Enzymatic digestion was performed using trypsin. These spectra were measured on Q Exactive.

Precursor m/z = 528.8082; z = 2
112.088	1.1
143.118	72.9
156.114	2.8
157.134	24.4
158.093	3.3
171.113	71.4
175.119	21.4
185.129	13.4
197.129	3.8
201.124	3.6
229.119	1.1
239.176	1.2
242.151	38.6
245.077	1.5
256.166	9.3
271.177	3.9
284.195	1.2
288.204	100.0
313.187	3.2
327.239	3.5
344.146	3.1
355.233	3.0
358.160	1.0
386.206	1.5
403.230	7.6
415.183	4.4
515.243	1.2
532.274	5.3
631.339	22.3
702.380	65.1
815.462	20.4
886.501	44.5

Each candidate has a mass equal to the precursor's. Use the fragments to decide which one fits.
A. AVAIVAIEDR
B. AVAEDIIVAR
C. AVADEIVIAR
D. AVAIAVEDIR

D, namely AVAIAVEDIR. Number of matched b and y ions: 8 for A, 5 for B, 5 for C and 11 for D.

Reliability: 99%
Marked peaks: y2+ (288.204) | a2+ (143.118) | b2+ (171.113) | y6+ (702.380) | y8+ (886.501) | b3+ (242.151) | int AI-CO (157.134) | y5+ (631.339) | y1+ (175.119) | y7+ (815.462) | int AI (185.129) | int AIA (256.166) | y3+ (403.230) | y4+ (532.274) | int AVED (415.183) | y2-NH3+ (271.177) | int VE-CO (201.124) | a4+ (327.239) | y1-NH3+ (158.093) | int VED (344.146) | b4+ (355.233) | int ED (245.077) | y3-NH3+ (386.206) | int VAI (284.195) | y4-NH3+ (515.243) | imm. R-NH3 (112.088) | int VE (229.119) | int EDI (358.160)